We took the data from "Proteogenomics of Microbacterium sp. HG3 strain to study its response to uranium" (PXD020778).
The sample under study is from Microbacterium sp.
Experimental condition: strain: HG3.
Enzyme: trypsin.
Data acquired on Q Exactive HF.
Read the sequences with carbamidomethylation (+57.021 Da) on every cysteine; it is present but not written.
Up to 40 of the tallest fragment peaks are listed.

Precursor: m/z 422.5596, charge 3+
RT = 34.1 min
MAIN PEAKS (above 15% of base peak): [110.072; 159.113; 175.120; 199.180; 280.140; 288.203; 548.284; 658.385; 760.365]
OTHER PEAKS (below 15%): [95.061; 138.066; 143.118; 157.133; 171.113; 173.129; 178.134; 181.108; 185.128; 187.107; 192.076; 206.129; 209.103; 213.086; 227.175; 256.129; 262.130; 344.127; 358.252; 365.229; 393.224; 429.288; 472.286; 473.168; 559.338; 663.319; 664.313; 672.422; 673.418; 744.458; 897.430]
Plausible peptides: {"LLAAHPDMEIR": 0.99}
Mods: none
Chemical formula: C55H92N16O16S
Mass error: -2.2 ppm
Explained intensity: 67%
Backbone bonds with an ion: 7 of 10
Measured neutral mass: 1264.657 Da
Order taken from the database: M8-E9
Peak labels: 110.072 -> immonium H; 157.133 -> internal LA-CO; 175.120 -> y1+; 181.108 -> internal AH-CO; 185.128 -> internal LA; 199.180 -> a2+; 209.103 -> internal AH; 213.086 -> internal PD; 227.175 -> b2+; 280.140 -> internal AAH; 288.203 -> y2+; 344.127 -> internal PDM; 393.224 -> internal LAAH; 473.168 -> internal PDME; 548.284 -> y4+; 663.319 -> y5+; 760.365 -> y6+; 897.430 -> y7+